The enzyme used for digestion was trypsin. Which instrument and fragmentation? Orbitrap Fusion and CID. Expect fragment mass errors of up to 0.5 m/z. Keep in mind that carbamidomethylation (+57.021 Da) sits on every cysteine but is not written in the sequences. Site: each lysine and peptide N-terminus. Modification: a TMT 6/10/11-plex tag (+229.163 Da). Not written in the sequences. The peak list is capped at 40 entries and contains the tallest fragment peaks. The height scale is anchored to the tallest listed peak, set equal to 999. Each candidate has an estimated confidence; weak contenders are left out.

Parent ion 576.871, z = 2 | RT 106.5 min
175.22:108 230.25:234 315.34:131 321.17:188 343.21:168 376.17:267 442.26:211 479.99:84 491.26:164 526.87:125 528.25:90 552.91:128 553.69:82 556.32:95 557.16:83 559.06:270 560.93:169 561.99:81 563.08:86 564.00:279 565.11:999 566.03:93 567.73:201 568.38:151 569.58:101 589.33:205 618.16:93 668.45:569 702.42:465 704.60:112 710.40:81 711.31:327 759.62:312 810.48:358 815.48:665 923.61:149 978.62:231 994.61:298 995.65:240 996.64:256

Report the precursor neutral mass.
It comes to 1151.727 Da, via (m/z − 1.00728) × 2.

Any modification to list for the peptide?
None.

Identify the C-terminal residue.
Residue: arginine (R).

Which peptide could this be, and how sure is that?
LVFIIYR
Match confidence: 99%
Other possibilities: -

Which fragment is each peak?
315.34 = a1; 321.17 = y2-NH3; 343.21 = b1; 442.26 = b2; 567.73 = parent-H2O^2; 589.33 = b3; 702.42 = b4; 711.31 = y5; 810.48 = y6; 815.48 = b5; 978.62 = b6

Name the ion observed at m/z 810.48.
The peak at m/z 810.48 comes from y6, that is, the last 6 residues (VFIIYR), charge 1+.

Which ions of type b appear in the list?
b1, b2, b3, b4, b5 and b6.